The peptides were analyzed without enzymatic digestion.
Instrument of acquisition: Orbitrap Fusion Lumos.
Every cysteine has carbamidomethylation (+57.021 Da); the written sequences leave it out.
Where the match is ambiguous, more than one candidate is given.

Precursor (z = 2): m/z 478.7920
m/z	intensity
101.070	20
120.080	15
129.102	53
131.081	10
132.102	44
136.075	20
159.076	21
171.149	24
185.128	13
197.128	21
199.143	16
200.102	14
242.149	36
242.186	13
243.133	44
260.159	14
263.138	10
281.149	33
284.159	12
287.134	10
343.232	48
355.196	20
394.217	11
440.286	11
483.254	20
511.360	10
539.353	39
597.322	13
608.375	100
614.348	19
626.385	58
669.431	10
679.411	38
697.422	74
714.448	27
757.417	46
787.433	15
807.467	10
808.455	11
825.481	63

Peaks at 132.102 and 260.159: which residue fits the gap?
The step is 128.057; glutamine (Q) has residue mass 128.059 and matches it.

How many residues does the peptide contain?
It contains 9 residues.

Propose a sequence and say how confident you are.
* KLTPVSAQL, 0.99

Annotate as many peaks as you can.
608.375 -> b6-H2O, 697.422 -> b7, 825.481 -> b8, 626.385 -> b6, 343.232 -> b3, 132.102 -> y1, 243.133 -> y2-NH3, 539.353 -> b5, 679.411 -> b7-H2O, 242.149 -> y2-H2O, 197.128 -> internal PV, 159.076 -> internal SA, 355.196 -> internal PVSA, 101.070 -> imm. Q, 483.254 -> internal PVSAQ, 614.348 -> y6, 260.159 -> y2, 200.102 -> internal AQ, 242.186 -> b2, 597.322 -> y6-NH3, 284.159 -> internal PVS, 440.286 -> b4, 808.455 -> b8-NH3, 807.467 -> b8-H2O, 131.081 -> internal SA-CO, 669.431 -> a7, 287.134 -> internal SAQ, 511.360 -> a5

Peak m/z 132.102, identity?
Ion y1 is the peak at m/z 132.102: the last residue (L), charge 1+.

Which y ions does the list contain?
y1, y2 and y6.